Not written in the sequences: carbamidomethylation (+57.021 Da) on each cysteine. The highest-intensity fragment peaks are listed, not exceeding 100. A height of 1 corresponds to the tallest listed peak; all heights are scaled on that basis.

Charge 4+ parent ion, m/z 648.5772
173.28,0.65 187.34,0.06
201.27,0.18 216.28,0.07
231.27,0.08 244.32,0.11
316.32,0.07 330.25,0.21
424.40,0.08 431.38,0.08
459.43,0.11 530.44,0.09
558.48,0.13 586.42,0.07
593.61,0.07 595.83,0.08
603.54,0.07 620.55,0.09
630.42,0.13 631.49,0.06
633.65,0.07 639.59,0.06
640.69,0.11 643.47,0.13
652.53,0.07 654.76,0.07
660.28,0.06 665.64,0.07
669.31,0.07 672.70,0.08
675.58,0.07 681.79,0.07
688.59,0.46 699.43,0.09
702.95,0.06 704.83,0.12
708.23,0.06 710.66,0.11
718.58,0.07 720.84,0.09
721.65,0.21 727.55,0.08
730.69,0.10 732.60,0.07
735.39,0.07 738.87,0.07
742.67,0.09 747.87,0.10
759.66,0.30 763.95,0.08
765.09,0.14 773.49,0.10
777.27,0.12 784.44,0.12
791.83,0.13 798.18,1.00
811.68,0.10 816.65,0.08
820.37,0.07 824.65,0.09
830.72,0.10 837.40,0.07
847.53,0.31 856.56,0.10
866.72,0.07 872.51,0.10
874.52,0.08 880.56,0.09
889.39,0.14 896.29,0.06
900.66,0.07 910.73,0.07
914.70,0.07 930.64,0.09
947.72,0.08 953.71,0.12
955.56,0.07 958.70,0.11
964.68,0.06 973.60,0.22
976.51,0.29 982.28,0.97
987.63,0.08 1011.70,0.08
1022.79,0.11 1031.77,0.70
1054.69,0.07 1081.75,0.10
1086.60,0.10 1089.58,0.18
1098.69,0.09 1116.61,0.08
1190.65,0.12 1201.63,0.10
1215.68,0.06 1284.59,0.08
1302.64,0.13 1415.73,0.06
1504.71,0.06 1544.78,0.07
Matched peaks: a2 = 173.28, b2 = 201.27, y2 = 244.32, b3 = 316.32, y7++ = 424.40, b4 = 431.38, y4 = 459.43, b5 = 530.44, y5 = 558.48, y10++ = 595.83, y11++ = 652.53, y12++ = 702.95, y20+++ = 759.66, y21+++ = 798.18, y14++ = 824.65, y7 = 847.53, y15++ = 889.39, y16++ = 953.71, y8 = 976.51, y17++ = 982.28, y18-H2O++ = 1022.79, y18++ = 1031.77, y9 = 1089.58, y10 = 1190.65
Best candidate: SLDDVVGEERSTLTLECEVSKPK (confident)
Modifications: only the fixed ones; Molecular formula: C108H183N29O42S; Calculated mass: 2590.2796 Da; Mass error: +0.0 ppm; Share of listed intensity explained: 46%; Cleavages seen: 17 of 22; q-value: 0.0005; Protein match: Obscurin isoform X1 (OBSCN, A0ABM5GMK9); Residues: 2854-2876; Organism: Pogona vitticeps; Measured neutral mass: 2590.280 Da

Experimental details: Species sampled: Pogona vitticeps. The study profiles transcriptome and proteome changes across the hibernation season in a reptile, the central bearded dragon. Brain, heart and skeletal muscle were taken from three male animals per time point; proteomics compared late hibernation with 2 months post-arousal using label-free quantification. enzyme=trypsin. Instrument for these spectra: Orbitrap Fusion Lumos. Low-resolution MS/MS; allow 0.5 m/z on fragment masses.